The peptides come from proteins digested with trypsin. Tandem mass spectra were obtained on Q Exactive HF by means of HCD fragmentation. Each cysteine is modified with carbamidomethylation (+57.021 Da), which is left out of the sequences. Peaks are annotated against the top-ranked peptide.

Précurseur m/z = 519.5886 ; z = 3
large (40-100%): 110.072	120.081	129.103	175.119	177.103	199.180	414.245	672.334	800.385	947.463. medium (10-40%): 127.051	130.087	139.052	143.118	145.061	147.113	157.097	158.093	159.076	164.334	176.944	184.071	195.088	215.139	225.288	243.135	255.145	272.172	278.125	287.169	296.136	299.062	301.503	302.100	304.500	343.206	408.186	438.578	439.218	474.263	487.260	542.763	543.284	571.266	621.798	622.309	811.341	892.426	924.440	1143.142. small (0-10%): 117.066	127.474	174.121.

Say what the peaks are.
y1 +R (175.12) | y2 +P (272.17) | y3 +A (343.21) | y4 +A (414.25) | y5 +E (543.28) | y6 +E (672.33) | y7 +Q (800.39) | y8 +F (947.46) | y9^2 +H (542.76) | y10^2 +G (571.27) | y11^2 +T (621.80) | b2 +GS (145.06) | y1-NH3 (158.09) | y2-NH3 (255.15) | b2-H2O (127.05) | b3-H2O (184.07) | a2 (117.07) | int(TG) (159.08) | int(GH) (195.09) | int(LT) (215.14) | int(TGH-H2O) (278.13) | int(TGH) (296.14) | Imm-H (110.07) | Imm-F (120.08)

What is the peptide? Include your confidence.
GSGLTGHFQEEAAPR
Confidence: confident